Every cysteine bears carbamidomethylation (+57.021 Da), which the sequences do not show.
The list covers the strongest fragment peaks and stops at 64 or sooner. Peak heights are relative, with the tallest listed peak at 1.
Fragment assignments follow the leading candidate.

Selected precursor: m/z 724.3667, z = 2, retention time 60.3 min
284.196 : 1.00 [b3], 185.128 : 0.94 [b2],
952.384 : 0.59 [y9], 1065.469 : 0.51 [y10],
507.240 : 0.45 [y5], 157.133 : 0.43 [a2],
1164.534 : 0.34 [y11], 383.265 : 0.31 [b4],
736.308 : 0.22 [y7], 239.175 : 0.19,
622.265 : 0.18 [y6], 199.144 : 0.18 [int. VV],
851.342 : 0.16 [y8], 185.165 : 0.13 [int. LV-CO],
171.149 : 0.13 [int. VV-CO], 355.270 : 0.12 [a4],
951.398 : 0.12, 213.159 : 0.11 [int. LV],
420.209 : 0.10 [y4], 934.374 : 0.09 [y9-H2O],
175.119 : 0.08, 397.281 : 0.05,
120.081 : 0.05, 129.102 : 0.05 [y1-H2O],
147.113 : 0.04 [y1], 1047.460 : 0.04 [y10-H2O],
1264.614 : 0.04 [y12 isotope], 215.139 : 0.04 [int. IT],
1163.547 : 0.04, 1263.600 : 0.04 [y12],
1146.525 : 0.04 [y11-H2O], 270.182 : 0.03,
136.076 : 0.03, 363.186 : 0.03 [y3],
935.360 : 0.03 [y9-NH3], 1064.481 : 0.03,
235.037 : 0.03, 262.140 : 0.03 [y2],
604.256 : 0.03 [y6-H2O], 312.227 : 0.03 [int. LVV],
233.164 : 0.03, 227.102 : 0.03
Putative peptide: ALVVITDNN(+0.98)SGTDK [0.95]
PTMs: deamidation on N9; Theoretical neutral mass: 1446.7202 Da; Error: -0.9 ppm; Share of listed intensity explained: 90%; Cleavages seen: 12 of 13; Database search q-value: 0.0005; Protein: Hemicentin-like protein (g11674, M1HHN9); Residues: 386-399; Protein's organism: Stylophora pistillata; Precursor neutral mass: 1446.719 Da

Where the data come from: The proteins underwent trypsin digestion. The instrument in this experiment was Q Exactive HF.